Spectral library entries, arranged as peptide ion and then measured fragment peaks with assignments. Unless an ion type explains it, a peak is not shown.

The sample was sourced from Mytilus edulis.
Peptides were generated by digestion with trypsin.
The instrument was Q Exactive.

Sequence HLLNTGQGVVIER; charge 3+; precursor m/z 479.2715
101.071 <17> (Imm-Q)
110.071 <39> (Imm-H)
112.087 <5> (Imm-R-NH3)
129.102 <32> (GV-CO internal)
157.096 <4> (GV internal)
158.092 <7> (y1-NH3)
175.118 <49> (y1)
185.164 <12> (VI-CO internal)
186.087 <9> (GQ internal)
213.159 <5> (VI internal)
223.154 <26> (a2)
243.132 <7> (IE internal)
251.149 <46> (b2)
256.165 <9> (GVV internal)
281.160 <34> (b5-H2O 2+)
287.134 <15> (y2-NH3)
290.166 <5> (b5 2+)
304.160 <18> (y2)
309.671 <12> (b6-H2O 2+)
346.222 <26> (b3-H2O)
364.233 <25> (b3)
400.216 <7> (y3-NH3)
411.216 <7> (b8 2+)
417.244 <49> (y3)
499.286 <4> (y4-NH3)
516.312 <100> (y4)
561.312 <11> (b5-H2O)
579.324 <10> (b5)
615.380 <16> (y5)
618.337 <6> (b6-H2O)
636.344 <16> (b6)
672.401 <79> (y6)
764.404 <5> (b7)
783.436 <11> (y7-NH3)
800.461 <13> (y7)
804.399 <5> (b8-NH3)
821.422 <19> (b8)
840.451 <6> (y8-NH3)
857.477 <5> (y8)
P(correct): 0.99

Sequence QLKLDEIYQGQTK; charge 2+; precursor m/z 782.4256
129.102 <70> (y1-H2O)
130.086 <6> (y1-NH3)
136.075 <100> (Imm-Y)
147.113 <11> (y1)
214.154 <23> (a2)
224.139 <23> (b2-H2O)
248.160 <18> (y2)
358.162 <11> (LDE internal)
433.243 <66> (y4)
466.301 <24> (b4-NH3)
544.276 <12> (y5-NH3)
561.292 <13> (y5)
580.347 <12> (b5-H2O)
661.848 <18> (y11 2+)
724.358 <45> (y6)
773.417 <43> (precursor-H2O 2+)
773.912 <56> (precursor-NH3 2+)
822.468 <7> (b7-H2O)
837.441 <17> (y7)
966.493 <23> (y8)
1194.594 <52> (y10)
1322.688 <34> (y11)
P(correct): 0.99

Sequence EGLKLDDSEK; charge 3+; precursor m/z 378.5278
84.045 <26> (Imm-E-H2O)
84.081 <51> (Imm-K-NH3)
86.097 <73> (Imm-L/I)
88.039 <19> (Imm-D)
101.107 <3> (Imm-K)
102.055 <10> (a1)
129.102 <100> (y1-H2O)
130.086 <13> (y1-NH3)
147.112 <21> (y1)
159.076 <6> (a2)
169.060 <6> (b2-H2O)
185.055 <2> (DS-H2O internal)
189.087 <2> (SE-CO internal)
201.122 <2> (LD-CO internal)
203.065 <2> (DS internal)
205.622 <2> (b4-H2O 2+)
217.080 <2> (SE internal)
229.117 <4> (LD internal)
231.060 <3> (DD internal)
242.185 <7> (LK internal)
258.144 <11> (y2-H2O)
276.154 <5> (y2)
300.081 <2> (DDS-H2O internal)
318.092 <2> (DDS internal)
357.213 <5> (KLD internal)
363.186 <19> (y3)
408.710 <3> (y7-H2O 2+)
409.201 <4> (y7-NH3 2+)
410.239 <5> (b4-H2O)
417.713 <8> (y7 2+)
460.204 <4> (y4-H2O)
478.212 <17> (y4)
502.765 <2> (y9 2+)
523.322 <11> (b5-H2O)
575.230 <5> (y5-H2O)
593.239 <18> (y5)
638.351 <5> (b6-H2O)
688.313 <5> (y6-H2O)
706.323 <11> (y6)
753.369 <2> (b7-H2O)
834.417 <4> (y7)
P(correct): 0.99

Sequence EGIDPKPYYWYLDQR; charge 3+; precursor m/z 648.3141
136.075 <92> (Imm-Y)
159.077 <11> (a2)
159.091 <79> (Imm-W)
175.118 <45> (y1)
187.071 <51> (b2)
201.123 <11> (ID-CO internal)
226.154 <26> (PK internal)
229.117 <9> (ID internal)
244.092 <10> (DQ internal)
300.154 <59> (b3)
303.176 <100> (y2)
418.204 <21> (y3)
424.189 <11> (PYY internal)
531.288 <44> (y4)
694.348 <96> (y5)
835.415 <10> (PKPYYW internal)
880.429 <32> (y6)
1043.502 <14> (y7)
1063.522 <11> (b9)
1303.612 <37> (y9)
P(correct): 0.99

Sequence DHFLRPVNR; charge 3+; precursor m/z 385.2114
86.096 <22> (Imm-L/I)
88.039 <5> (a1)
110.071 <50> (Imm-H)
112.087 <11> (Imm-R-NH3)
120.080 <29> (Imm-F)
158.092 <4> (y1-NH3)
175.118 <20> (y1)
225.097 <21> (a2)
233.164 <10> (FL-CO internal)
235.081 <10> (b2-H2O)
243.144 <4> (y4 2+)
253.092 <35> (b2)
261.158 <3> (FL internal)
272.134 <7> (y2-NH3)
289.161 <5> (y2)
312.680 <3> (y5-NH3 2+)
321.194 <6> (y5 2+)
346.868 <31> (y8 3+)
377.736 <27> (y6 2+)
379.207 <11> (precursor-H2O 3+)
382.149 <4> (b3-H2O)
388.228 <5> (y3)
400.160 <6> (b3)
417.258 <7> (FLR internal)
442.760 <6> (y7-NH3 2+)
451.270 <100> (y7 2+)
468.255 <5> (y4-NH3)
485.280 <36> (y4)
624.354 <7> (y5-NH3)
737.439 <5> (y6-NH3)
P(correct): 0.99